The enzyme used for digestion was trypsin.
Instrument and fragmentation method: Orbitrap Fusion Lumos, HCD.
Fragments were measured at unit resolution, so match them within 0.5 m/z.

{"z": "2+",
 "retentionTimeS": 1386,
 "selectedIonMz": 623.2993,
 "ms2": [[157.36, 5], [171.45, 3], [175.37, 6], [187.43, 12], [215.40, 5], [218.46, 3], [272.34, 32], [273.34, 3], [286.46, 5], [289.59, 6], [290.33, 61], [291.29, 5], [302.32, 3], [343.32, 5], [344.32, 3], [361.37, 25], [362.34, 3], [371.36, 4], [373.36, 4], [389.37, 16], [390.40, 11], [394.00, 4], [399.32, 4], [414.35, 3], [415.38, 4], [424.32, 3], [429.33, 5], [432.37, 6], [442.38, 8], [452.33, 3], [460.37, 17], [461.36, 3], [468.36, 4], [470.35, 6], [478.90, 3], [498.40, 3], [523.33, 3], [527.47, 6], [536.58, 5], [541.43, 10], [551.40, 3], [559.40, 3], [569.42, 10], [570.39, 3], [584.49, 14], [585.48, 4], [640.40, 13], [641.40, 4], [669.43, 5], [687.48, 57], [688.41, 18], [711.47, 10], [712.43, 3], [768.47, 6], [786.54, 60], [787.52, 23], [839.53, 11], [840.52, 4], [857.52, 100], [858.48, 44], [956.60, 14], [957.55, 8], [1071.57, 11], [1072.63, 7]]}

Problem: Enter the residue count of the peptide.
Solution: 13 residues long.

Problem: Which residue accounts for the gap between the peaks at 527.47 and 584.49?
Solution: The gap is 57.02, which matches glycine (G), residue mass 57.02.

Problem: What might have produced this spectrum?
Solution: SSDVAVCGHTAAK
Chance of being right: 99%
Other contenders: none close

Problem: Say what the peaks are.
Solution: {"y4": 390.40, "y5": 527.47, "y6": 584.49, "y7": 687.48, "y8": 786.54, "y8++": 394.00, "y9": 857.52, "y10": 956.60, "y10++": 478.90, "y11++": 536.58, "b3": 290.33, "b4": 389.37, "b5": 460.37, "b6": 559.40, "y4-NH3": 373.36, "y7-H2O": 669.43, "y8-H2O": 768.47, "y9-H2O": 839.53, "b4-H2O": 371.36, "b5-H2O": 442.38, "b6-H2O": 541.43, "a4": 361.37, "a5": 432.37, "y3-NH3 or b3-H2O": 272.34, "y11 or a12": 1071.57, "b5 isotope": 461.36, "y6 isotope": 585.48, "y7 isotope": 688.41, "y8 isotope": 787.52, "y9 isotope": 858.48}

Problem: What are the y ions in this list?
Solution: y4, y5, y6, y7, y8, y9, y10 and y11.

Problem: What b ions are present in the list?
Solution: b3, b4, b5 and b6.